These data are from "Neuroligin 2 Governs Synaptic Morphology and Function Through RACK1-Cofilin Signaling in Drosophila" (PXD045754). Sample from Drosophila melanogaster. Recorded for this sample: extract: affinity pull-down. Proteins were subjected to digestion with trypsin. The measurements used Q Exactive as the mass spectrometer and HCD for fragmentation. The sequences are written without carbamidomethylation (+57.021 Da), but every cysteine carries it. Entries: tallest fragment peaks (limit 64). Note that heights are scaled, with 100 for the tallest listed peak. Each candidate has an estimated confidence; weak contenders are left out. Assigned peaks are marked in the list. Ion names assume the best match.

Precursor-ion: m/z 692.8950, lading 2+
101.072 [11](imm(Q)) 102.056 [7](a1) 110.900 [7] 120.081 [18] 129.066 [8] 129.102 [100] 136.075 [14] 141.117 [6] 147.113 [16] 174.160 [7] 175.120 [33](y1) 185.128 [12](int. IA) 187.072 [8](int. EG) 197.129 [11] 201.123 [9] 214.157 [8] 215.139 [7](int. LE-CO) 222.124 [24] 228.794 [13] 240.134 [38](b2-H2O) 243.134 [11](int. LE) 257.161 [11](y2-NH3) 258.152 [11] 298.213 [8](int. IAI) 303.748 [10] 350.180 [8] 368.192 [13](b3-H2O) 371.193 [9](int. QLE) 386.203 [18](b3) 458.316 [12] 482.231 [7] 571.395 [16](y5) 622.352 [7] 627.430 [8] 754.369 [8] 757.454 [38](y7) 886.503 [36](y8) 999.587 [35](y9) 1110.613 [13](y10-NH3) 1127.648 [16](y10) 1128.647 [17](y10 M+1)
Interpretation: EKQLEGEIAIVR
Certainty: 99%
Elemental formula: C60H105N17O20
Precursor error: +2.4 ppm
Matched intensity: 53%
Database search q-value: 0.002
Stretches of unproven order: E1-K2, G6-E7, I8-V11